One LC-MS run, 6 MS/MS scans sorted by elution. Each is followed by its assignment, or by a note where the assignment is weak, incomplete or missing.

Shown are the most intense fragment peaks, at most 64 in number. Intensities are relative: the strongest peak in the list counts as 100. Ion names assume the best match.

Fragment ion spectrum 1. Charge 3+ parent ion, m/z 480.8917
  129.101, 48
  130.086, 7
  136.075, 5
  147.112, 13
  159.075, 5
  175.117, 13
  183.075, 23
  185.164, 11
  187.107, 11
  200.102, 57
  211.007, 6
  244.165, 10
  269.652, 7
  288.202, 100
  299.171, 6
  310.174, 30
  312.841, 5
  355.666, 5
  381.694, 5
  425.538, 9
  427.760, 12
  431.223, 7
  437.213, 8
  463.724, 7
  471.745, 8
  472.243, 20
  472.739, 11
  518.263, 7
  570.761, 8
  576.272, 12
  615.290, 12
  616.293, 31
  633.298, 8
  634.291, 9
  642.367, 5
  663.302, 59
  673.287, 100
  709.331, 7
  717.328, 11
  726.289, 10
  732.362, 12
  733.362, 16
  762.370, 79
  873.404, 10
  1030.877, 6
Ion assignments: none made
Candidate peptides: not identified

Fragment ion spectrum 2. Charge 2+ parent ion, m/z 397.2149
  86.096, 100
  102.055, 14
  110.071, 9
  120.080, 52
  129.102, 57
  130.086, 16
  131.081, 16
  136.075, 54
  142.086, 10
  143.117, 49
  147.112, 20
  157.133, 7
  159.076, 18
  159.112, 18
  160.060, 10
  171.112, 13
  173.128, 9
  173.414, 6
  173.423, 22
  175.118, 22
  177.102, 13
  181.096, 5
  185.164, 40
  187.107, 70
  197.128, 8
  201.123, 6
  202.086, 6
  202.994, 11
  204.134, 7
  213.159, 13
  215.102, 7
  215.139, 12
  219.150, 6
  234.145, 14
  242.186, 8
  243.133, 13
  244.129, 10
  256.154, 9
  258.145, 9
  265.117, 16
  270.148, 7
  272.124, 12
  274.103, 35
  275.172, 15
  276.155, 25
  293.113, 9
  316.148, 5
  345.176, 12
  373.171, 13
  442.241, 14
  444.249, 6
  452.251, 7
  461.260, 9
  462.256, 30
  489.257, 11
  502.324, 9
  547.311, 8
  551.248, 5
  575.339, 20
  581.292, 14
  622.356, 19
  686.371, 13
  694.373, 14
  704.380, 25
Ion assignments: none made
Candidate peptides: unidentified

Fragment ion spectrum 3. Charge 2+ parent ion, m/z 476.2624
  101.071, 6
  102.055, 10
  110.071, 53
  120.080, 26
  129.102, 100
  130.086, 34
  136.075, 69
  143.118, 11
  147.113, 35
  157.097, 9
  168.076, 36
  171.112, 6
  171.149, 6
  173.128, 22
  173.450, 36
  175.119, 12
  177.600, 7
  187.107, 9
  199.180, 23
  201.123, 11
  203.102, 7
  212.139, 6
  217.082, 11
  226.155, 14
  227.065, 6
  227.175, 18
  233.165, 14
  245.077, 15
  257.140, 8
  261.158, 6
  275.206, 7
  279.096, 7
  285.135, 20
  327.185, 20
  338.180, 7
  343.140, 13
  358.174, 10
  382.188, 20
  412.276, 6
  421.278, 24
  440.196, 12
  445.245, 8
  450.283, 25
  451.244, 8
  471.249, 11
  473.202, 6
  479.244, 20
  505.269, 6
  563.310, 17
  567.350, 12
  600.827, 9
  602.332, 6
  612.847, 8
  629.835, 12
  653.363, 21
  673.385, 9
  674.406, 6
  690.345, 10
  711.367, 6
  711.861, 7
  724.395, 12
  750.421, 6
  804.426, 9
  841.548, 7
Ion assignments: none made
Candidate peptides: no confident match

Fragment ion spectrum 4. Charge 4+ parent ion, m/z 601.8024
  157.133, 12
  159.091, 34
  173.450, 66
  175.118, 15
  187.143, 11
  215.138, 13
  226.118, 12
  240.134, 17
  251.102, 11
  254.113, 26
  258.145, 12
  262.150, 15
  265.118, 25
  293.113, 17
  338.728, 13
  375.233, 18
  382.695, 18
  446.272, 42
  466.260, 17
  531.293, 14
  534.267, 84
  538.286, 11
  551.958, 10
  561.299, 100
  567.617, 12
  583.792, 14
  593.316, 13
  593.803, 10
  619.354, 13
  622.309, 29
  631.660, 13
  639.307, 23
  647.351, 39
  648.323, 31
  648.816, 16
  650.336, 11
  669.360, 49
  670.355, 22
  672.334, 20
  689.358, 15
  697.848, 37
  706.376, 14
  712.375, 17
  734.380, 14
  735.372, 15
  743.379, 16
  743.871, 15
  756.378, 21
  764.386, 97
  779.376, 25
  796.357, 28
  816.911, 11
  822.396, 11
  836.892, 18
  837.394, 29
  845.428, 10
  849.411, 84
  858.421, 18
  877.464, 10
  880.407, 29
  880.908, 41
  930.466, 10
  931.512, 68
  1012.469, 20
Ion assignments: y1 = 175.12, y2 = 262.15, y3 = 375.23, y4 = 446.27, y5 = 561.30, y6 = 689.36, y12 2+ = 743.38, y13 2+ = 816.91, y14 2+ = 845.43, b2 = 258.15, b14 2+ = 858.42, y6-NH3 = 672.33, y12-H2O 2+ = 734.38, b2-H2O = 240.13, b10-H2O 2+ = 593.80, b11-H2O 2+ = 650.34, b13-H2O 2+ = 756.38, b14-H2O 2+ = 849.41, W immonium = 159.09
Candidate peptides:
- EKLTENGFERLPDWQDALSR: very high, 99%
Organism: [Clostridium] asparagiforme

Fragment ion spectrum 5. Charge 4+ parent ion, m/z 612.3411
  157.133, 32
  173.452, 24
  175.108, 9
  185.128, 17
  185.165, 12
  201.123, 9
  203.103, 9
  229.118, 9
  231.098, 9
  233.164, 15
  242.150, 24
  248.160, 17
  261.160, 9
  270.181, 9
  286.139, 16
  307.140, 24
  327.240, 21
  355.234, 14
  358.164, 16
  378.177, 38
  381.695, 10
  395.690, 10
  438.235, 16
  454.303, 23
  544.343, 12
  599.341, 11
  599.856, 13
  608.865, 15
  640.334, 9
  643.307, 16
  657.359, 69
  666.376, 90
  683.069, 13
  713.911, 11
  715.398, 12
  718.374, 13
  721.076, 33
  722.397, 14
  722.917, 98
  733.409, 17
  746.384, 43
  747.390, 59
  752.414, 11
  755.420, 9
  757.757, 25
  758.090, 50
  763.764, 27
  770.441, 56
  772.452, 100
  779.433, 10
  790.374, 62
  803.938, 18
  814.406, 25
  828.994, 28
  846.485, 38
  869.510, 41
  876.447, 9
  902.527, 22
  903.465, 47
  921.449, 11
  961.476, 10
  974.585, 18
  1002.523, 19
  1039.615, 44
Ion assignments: none made
Candidate peptides: unidentified
A peptide near this m/z would explain some peaks: AIGLVIPELNGK (2+), giving b2 = 185.13, b3 = 242.15, b4 = 355.23, b5 = 454.30, y6 = 657.36, y7 = 770.44, y8 = 869.51, y10 = 1039.62

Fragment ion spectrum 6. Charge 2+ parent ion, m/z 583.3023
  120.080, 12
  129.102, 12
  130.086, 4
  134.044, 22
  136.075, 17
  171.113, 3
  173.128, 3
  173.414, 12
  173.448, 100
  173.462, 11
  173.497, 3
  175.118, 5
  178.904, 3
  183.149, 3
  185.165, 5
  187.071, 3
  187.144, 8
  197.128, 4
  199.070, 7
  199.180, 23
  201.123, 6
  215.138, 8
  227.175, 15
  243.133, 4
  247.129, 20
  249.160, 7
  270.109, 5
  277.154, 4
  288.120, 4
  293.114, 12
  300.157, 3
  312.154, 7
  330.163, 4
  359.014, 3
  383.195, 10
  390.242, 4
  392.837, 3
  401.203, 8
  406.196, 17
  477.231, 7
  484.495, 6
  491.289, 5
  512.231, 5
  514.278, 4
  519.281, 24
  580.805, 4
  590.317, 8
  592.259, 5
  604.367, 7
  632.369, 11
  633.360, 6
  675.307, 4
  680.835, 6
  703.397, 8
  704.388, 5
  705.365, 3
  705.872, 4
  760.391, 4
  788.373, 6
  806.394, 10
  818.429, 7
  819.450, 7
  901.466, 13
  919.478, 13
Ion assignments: y1 = 134.04, y2 = 247.13, b2 = 227.18, b3 = 390.24, b4 = 519.28, b5 = 632.37, b6 = 703.40, b7 = 818.43, b8 = 919.48, y3-H2O = 330.16, b8-H2O = 901.47, a2 = 199.18, a4 = 491.29, a5 = 604.37, int(ADT-H2O) = 270.11, int(ADT) = 288.12, int(IAD) = 300.16, int(IADT) = 401.20, int(LYE) = 406.20, int(YEIA) = 477.23, Y immonium = 136.08
Candidate peptides:
- LLYEIADTLD: very high, 98%
Organism: [Clostridium] asparagiforme

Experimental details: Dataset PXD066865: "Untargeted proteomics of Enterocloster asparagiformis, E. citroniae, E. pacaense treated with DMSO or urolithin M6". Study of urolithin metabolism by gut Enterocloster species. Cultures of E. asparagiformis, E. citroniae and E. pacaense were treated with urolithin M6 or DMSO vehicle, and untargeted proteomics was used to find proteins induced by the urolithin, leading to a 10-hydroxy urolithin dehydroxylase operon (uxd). Experimental condition: material: cell lysate; treatment: vehicle (DMSO); time: 4 h. The digesting enzyme was trypsin. Spectra were acquired on Orbitrap Fusion.